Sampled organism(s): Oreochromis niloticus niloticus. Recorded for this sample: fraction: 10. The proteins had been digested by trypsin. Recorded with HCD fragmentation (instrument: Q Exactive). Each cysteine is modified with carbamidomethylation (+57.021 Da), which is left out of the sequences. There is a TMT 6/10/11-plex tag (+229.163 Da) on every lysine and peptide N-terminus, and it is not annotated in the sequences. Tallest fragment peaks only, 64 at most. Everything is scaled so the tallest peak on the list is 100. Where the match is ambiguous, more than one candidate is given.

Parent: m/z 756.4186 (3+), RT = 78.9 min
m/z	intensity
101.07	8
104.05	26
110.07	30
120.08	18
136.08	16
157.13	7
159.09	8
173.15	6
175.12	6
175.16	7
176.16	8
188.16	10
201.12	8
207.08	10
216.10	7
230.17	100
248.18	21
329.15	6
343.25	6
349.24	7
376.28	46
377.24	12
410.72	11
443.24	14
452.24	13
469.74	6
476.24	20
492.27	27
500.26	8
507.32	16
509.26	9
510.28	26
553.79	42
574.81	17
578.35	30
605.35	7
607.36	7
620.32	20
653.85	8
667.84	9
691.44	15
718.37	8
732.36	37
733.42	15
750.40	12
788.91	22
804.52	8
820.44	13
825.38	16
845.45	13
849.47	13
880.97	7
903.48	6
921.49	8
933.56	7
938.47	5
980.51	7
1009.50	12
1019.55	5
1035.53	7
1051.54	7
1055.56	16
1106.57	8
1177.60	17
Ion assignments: 230.17 [cleaved tag] | 376.28 [y1] | 732.36 [b8^2+] | 578.35 [y3] | 510.28 [b5^2+] | 104.05 [immonium M] | 788.91 [b9^2+] | 476.24 [b2] | 574.81 [b6^2+] | 507.32 [y2] | 691.44 [y4] | 845.45 [b10^2+] | 667.84 [b7^2+] | 804.52 [y5] | 159.09 [immonium W] | 880.97 [b11^2+] | 933.56 [y6] | 1019.55 [b5]
Best hit: MDAKDEWELLAMK
Chance of being right: 0.99
Could also be: -
Modified residues: only the fixed ones
Chemical formula: C93[13C]12H170N19[15N]3O28S2
Precursor mass error: +1.3 ppm
Cleavages seen: 9 of 12
Precursor neutral mass: 2266.234 Da
Order taken from the database: M1-D2, A3-D5